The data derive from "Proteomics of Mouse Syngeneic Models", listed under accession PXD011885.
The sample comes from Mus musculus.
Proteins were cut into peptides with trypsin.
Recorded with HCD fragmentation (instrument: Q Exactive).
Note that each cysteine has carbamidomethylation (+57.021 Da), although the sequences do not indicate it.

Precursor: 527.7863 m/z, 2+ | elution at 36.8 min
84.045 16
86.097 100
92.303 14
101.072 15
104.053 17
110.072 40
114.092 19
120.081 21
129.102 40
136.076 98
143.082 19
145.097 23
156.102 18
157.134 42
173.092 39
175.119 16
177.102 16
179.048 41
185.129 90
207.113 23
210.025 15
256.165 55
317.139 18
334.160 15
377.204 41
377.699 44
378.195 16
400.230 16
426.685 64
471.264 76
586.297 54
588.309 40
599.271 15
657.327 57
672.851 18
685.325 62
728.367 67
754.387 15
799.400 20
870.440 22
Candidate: LAAAAADAPQR - 0.99
Modified residues: none
Molecular formula: C44H75N15O15
Mass error: +1.3 ppm
Explained intensity: 46%
Backbone bonds with an ion: 8 of 10
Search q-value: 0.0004
From protein: NEDD4 family-interacting protein 2 (Ndfip2, Q91ZP6)
Termini: one end was not made by the enzyme
Order taken from the database: L1-A2, P9-Q10
Marked peaks:
84.045 16 immonium Q-NH3
86.097 100 immonium L/I
92.303 14 unknown
101.072 15 immonium Q
104.053 17 unknown
110.072 40 unknown
114.092 19 unknown
120.081 21 unknown
129.102 40 unknown
136.076 98 unknown
143.082 19 internal-AA
145.097 23 unknown
156.102 18 unknown
157.134 42 a2
173.092 39 unknown
175.119 16 y1
177.102 16 unknown
179.048 41 unknown
185.129 90 b2
207.113 23 unknown
210.025 15 unknown
256.165 55 b3
317.139 18 unknown
334.160 15 unknown
377.204 41 unknown
377.699 44 unknown
378.195 16 unknown
400.230 16 y3
426.685 64 unknown
471.264 76 y4
586.297 54 y5
588.309 40 unknown
599.271 15 unknown
657.327 57 y6
672.851 18 unknown
685.325 62 unknown
728.367 67 y7
754.387 15 unknown
799.400 20 y8
870.440 22 y9